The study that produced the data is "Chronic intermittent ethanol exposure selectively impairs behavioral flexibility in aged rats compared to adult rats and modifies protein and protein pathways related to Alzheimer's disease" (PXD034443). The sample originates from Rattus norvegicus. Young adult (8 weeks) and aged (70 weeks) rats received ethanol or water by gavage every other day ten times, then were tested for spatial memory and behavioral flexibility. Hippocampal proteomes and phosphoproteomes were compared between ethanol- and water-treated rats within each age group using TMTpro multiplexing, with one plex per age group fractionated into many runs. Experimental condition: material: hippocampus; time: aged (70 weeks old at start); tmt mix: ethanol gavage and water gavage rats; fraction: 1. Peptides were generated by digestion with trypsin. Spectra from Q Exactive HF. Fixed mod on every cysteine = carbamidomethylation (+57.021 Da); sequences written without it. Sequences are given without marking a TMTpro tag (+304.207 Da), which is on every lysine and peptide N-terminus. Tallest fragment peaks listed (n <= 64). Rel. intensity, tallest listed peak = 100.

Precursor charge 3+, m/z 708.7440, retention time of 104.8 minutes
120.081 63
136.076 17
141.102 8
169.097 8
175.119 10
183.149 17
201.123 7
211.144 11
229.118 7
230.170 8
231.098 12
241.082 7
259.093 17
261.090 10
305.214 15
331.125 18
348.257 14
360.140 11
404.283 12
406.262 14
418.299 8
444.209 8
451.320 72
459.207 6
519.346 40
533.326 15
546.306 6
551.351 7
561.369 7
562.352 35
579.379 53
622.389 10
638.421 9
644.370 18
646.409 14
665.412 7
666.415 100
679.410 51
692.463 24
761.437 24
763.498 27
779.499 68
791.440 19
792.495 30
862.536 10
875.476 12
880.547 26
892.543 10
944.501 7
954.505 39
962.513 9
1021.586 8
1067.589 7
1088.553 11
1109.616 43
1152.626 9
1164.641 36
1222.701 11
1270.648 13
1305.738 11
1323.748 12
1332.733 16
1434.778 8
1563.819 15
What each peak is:
imm F 120.081
imm Y 136.076
y1 175.119
tag ion 305.214
b1 404.283
b2 551.351
b3 622.389
y6 644.370
b4 679.410
y7 791.440
b5 792.495
y8 954.505
y9 1067.589
y10 1164.641
y12 1332.733
Interpretation: VFAGIPAPIYFGALIDR
Confidence: high
Formula: C97[13C]7H159N21[15N]2O24 | Calculated mass: 2123.2104 Da | Error: -0.1 ppm | Matched intensity: 28% | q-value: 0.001 | Measured neutral mass: 2123.210 Da